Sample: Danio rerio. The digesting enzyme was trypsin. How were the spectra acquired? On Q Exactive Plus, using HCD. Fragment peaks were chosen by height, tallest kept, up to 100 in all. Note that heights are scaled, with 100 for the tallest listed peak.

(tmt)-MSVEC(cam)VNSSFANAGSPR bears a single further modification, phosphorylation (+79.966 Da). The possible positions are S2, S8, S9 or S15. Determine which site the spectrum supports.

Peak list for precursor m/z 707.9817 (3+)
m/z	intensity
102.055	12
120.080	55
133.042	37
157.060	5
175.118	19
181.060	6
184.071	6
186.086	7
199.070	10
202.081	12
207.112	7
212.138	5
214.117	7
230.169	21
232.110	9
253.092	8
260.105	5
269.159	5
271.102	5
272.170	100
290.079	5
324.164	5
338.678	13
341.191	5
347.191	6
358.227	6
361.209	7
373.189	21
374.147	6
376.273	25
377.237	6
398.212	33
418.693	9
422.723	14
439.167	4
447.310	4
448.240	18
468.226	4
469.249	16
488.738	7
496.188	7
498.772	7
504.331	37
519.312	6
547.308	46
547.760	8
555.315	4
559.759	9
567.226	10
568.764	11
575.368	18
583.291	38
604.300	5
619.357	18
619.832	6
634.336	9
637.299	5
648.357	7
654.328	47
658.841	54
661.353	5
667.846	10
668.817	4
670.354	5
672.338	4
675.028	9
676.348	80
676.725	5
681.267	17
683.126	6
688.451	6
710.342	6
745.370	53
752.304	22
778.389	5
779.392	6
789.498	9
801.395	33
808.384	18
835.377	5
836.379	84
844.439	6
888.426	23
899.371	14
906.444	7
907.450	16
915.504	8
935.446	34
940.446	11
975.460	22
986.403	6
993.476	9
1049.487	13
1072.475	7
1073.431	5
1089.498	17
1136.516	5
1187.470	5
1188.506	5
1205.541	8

The answer is S15, corresponding to (tmt)-MSVEC(cam)VNSSFANAGS(ph)PR. The modification must be on S15, not on S9, to fit y6 at 681.267, y7 at 752.304 and y8 at 899.371. The assignment to S15 agrees with y6 at 681.267, y7 at 752.304 and y8 at 899.371, while the assignment to S8 does not. Evidence: b3 at 547.308, b4 at 676.348 and b5 at 836.379. Fits S15. Does not fit S2.

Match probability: 0.99
Fragment annotation: y1 +R at 175.118 | y2 +P at 272.170 | y3 +S(ph) at 439.167 | y4 +G at 496.188 | y5 +A at 567.226 | y6 +N at 681.267 | y7 +A at 752.304 | y8 +F at 899.371 | y9 +S at 986.403 | y10 +S at 1073.431 | y11 +N at 1187.470 | b1 +(tmt)-M at 361.209 | b2 +S at 448.240 | b3 +V at 547.308 | b4 +E at 676.348 | b5 +C(cam) at 836.379 | b6 +V at 935.446 | b7 +N at 1049.487 | b8 +S at 1136.516 | y3-H3PO4 at 341.191 | y4-H3PO4 at 398.212 | y5-H3PO4 at 469.249 | y6-H3PO4 at 583.291 | y7-H3PO4 at 654.328 | y8-H3PO4 at 801.395 | y9-H3PO4 at 888.426 | y10-H3PO4 at 975.460 | y11-H3PO4 at 1089.498 | b9-H2O at 1205.541 | a3 at 519.312 | a4 at 648.357 | a5 at 808.384 | a6 at 907.450 | int. NS-H2O at 184.071 | int. AN at 186.086 | int. NS at 202.081 | int. VN at 214.117 | int. C(cam)V-CO at 232.110 | int. C(cam)V at 260.105 | int. EC(cam) at 290.079 | int. C(cam)VN at 374.147 | imm(E) at 102.055 | imm(F) at 120.080 | imm(C(cam)) at 133.042 | cleaved tag at 230.169